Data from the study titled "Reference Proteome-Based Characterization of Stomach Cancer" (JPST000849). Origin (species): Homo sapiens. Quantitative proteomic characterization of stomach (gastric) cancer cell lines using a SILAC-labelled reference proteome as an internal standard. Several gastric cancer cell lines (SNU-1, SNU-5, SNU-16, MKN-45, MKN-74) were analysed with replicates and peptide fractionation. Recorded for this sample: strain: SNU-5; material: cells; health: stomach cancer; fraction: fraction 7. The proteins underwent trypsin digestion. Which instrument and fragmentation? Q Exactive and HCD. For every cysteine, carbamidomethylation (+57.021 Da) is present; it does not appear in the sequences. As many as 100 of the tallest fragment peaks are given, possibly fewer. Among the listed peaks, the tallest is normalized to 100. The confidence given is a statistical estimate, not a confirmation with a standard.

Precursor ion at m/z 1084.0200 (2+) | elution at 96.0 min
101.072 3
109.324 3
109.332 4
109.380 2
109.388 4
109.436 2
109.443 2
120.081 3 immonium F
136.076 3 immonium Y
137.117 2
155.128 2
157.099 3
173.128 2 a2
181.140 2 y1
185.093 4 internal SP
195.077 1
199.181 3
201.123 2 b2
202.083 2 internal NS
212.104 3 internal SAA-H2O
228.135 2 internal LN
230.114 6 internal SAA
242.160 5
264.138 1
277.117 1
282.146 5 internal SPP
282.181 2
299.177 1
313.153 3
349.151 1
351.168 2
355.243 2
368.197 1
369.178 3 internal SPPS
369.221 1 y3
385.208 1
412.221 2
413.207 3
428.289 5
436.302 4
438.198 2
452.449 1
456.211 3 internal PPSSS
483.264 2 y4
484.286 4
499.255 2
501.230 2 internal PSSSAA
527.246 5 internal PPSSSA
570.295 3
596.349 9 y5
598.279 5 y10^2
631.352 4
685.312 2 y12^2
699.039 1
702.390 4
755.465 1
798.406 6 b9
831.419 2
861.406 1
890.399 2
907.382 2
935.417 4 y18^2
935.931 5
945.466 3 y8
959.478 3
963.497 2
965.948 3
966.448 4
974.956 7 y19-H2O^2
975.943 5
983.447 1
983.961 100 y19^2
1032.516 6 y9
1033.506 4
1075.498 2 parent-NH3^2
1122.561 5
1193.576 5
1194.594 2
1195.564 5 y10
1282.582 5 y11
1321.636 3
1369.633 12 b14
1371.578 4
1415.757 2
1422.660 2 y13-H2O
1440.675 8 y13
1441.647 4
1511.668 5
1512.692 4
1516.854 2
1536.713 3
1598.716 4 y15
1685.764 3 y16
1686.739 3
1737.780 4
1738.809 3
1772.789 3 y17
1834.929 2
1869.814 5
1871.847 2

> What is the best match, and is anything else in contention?
LSPPSSSAASSYSFSDLNSTR[+6.0201] (99%)

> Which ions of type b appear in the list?
b2, b9 and b14.

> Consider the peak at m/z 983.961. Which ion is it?
The peak at m/z 983.961 comes from y19^2, that is, the last 19 residues (PPSSSAASSYSFSDLNSTR), charge 2+.